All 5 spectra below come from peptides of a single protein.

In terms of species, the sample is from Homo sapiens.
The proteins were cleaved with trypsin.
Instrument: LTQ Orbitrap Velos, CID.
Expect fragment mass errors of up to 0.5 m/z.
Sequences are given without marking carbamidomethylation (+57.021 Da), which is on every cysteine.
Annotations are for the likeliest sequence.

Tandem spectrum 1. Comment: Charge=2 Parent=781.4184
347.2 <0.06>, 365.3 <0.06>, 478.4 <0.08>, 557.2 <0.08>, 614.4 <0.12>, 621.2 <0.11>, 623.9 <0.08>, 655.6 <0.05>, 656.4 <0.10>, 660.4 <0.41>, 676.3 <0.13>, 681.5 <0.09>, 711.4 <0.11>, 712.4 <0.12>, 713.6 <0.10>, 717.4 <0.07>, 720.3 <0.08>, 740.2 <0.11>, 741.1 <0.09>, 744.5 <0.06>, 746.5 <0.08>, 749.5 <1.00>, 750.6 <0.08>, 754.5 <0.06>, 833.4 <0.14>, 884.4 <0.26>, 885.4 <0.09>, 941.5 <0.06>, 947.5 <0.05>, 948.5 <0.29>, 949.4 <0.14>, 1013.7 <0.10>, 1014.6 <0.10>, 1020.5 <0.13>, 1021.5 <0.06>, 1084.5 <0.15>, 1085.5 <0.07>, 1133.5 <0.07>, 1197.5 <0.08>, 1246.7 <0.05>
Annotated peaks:
347.2 → b3-H2O
365.3 → b3
478.4 → b4
614.4 → b5
621.2 → y4
711.4 → b6-H2O
712.4 → b6-NH3
720.3 → y5
833.4 → y6
941.5 → b8
948.5 → y7
949.4 → y7 isotope
1084.5 → y8
1085.5 → y8 isotope
1197.5 → y9
Rank 1: K(+8.01)DILK(+8.01)DLVEM(+15.99)CR(+10.01) 99%

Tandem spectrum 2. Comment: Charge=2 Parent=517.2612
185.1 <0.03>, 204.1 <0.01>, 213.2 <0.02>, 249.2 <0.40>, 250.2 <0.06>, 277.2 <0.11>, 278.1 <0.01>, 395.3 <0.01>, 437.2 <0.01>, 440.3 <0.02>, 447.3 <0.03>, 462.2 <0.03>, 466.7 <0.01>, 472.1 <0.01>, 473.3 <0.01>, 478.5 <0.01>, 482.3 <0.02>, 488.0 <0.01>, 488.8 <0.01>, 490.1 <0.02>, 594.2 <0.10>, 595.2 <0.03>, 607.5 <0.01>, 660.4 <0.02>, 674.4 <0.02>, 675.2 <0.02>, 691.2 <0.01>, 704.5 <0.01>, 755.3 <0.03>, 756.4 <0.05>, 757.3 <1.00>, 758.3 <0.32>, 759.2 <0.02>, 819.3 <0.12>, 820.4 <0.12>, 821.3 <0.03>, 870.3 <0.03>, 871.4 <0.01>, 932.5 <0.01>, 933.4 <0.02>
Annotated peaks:
249.2 → a2
277.2 → b2
447.3 → y3
594.2 → y4
595.2 → y4 isotope
757.3 → y5
758.3 → y5 isotope
870.3 → y6
871.4 → y6 isotope
Rank 1: YIYFYEK(+8.01) 95%

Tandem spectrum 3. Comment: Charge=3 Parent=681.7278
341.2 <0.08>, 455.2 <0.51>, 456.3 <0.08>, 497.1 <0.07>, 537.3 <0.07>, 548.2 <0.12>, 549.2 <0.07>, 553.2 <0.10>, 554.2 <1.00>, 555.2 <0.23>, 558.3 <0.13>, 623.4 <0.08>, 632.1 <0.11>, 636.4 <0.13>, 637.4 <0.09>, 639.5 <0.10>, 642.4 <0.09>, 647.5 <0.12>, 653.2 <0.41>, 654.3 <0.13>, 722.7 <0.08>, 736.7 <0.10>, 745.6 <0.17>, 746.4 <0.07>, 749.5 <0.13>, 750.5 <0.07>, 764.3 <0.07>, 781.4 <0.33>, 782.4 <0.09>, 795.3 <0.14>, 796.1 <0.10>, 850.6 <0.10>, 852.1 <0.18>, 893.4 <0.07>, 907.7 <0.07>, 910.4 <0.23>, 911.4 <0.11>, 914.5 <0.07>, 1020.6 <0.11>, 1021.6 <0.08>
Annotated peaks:
341.2 → y2
455.2 → y3
456.3 → y3 isotope
554.2 → y4
555.2 → y4 isotope
558.3 → b10-H2O++
632.1 → b11++
636.4 → b5
653.2 → y5
654.3 → y5 isotope
745.6 → b13++
749.5 → b6
750.5 → b6 isotope
764.3 → y6-NH3
781.4 → y6
782.4 → y6 isotope
795.3 → b14++
850.6 → b7
852.1 → b15++
893.4 → y7-NH3
907.7 → b8
910.4 → y7
911.4 → y7 isotope
1020.6 → b9
1021.6 → b9 isotope
Rank 1: YK(+4.03)QIVLTGILEQVVNCR(+6.02) 99%

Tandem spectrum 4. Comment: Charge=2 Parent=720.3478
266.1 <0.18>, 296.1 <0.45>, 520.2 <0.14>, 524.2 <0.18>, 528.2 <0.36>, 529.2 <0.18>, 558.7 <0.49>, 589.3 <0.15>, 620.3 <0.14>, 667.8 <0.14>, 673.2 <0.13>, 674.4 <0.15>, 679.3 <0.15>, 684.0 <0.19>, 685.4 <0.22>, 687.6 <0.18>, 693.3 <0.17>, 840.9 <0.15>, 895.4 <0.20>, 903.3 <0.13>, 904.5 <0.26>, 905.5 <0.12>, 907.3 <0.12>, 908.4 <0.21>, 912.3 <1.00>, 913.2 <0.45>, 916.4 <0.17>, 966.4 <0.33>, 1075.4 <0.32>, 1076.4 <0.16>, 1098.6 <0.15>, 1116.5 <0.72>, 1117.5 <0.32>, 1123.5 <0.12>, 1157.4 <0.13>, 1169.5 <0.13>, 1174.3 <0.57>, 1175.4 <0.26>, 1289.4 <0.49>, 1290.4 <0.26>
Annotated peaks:
266.1 → y2
296.1 → a2
528.2 → y4
558.7 → y9++
904.5 → y7
905.5 → y7 isotope
912.3 → b7
913.2 → b7 isotope
1075.4 → b8
1076.4 → b8 isotope
1116.5 → y9
1117.5 → y9 isotope
1157.4 → b9-NH3
1174.3 → b9
1175.4 → b9 isotope
1289.4 → b10
1290.4 → b10 isotope
Rank 1: CYPDR(+6.02)VDYVDK(+4.03) 99%

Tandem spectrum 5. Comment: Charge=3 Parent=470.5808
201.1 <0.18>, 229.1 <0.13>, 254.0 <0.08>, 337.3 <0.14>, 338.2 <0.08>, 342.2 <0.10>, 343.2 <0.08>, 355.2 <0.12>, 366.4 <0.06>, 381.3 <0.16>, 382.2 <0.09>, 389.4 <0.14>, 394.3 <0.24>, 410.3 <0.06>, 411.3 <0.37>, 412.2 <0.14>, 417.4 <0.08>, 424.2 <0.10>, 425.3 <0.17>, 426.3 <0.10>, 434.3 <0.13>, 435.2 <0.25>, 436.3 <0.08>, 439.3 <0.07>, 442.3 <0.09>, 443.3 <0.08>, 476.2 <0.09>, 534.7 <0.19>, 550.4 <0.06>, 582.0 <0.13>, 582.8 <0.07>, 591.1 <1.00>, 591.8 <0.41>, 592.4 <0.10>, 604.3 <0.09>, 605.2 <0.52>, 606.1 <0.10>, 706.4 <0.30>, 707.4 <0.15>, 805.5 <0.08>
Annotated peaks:
201.1 → a2
229.1 → b2
342.2 → b3
394.3 → b7-H2O++
476.2 → y3
534.7 → y8++
591.1 → y9++
604.3 → b10-H2O++
605.2 → y4
606.1 → y4 isotope
706.4 → b6
707.4 → b6 isotope
805.5 → b7
Rank 1: DILK(+8.01)DLVEMCR(+10.01) 99%

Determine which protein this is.
Vacuolar protein sorting-associated protein 35 (VPS35, Q96QK1).

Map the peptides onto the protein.
KDILKDLVEMCR (127-138), DILKDLVEMCR (128-138), YKQIVLTGILEQVVNCR (238-254), CYPDRVDYVDK (361-371), YIYFYEK (727-733).

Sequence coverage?
47 of 796 residues covered (6%).